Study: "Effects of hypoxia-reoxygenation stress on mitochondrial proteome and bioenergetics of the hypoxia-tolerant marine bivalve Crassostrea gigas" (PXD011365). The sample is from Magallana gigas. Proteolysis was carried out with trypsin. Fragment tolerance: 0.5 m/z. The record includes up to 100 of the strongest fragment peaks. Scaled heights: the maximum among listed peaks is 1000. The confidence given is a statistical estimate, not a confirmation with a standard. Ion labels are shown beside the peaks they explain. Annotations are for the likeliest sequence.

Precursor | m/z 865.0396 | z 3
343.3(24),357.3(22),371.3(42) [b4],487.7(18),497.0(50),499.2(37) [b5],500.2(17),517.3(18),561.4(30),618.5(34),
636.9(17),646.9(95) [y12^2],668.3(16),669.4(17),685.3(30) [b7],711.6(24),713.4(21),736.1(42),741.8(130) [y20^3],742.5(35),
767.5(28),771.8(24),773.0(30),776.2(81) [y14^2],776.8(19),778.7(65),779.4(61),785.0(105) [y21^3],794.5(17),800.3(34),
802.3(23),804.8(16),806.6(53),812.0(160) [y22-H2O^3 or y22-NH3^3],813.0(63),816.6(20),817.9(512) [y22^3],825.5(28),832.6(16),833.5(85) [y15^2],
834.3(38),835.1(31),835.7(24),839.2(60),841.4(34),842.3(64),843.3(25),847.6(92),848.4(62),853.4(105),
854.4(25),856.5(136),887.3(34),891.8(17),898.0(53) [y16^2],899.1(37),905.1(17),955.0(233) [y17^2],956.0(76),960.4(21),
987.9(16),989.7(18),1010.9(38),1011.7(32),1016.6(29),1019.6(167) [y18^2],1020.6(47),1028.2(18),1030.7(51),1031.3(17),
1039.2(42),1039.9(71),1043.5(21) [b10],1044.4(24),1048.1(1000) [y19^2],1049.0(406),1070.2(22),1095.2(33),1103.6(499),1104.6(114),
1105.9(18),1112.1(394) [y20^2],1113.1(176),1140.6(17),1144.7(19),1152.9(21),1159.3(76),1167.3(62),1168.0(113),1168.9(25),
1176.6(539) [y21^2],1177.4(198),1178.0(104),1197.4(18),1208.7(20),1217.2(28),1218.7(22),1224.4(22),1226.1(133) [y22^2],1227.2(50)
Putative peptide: AAVEQGENEDEEGNETGSEVKEDK - near certain
Mods: none
Molecular formula: C102H161N29O50
Calculated monoisotopic mass: 2592.0947 Da
Matched intensity: 47%
Bond coverage: 10 of 23
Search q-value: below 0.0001
Residues the ladder does not order: G13-K24